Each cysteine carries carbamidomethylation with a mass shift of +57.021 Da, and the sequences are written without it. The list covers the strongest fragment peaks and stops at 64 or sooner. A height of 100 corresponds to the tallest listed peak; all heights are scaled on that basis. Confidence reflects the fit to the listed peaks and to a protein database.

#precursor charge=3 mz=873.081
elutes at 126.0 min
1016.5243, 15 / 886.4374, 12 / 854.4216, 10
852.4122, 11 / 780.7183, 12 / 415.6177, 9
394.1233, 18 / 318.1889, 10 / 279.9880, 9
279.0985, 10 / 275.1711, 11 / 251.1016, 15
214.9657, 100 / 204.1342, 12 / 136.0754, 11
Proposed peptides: {"DYDLTHTPM[+15.9949]FHQVEGLVVDEAGK": "90%"}
Modified residues: oxidation on M9 | Formula: C115H173N29O39S | Theoretical neutral mass: 2616.2166 Da | Explained intensity: 39% | Bonds covered: 6 of 22 | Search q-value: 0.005 | Protein: Phenylalanine--tRNA ligase alpha subunit (pheS, B9L9K2) | Protein positions: 188-210 | Stretches of unproven order: D1-Y2, L4-T7, P8-V13, E14-E20, G22-K23
Fragment ions:
136.0754,immonium Y
204.1342,y2
251.1016,a2
275.1711,y3
279.0985,b2
394.1233,b3
886.4374,y16^2
1016.5243,y10

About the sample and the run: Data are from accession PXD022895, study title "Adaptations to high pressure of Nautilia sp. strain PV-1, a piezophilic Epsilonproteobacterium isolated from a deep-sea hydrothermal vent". Material from Nautilia sp. PV-1 was analysed. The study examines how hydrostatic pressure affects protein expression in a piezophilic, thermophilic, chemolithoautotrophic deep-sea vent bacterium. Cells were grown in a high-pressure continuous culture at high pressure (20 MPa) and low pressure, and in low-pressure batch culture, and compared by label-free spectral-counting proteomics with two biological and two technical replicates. Experimental condition: strain: PV-1; material: cells; genome: NZ_CP026530. Digestion enzyme: trypsin. Data were collected on Q Exactive HF.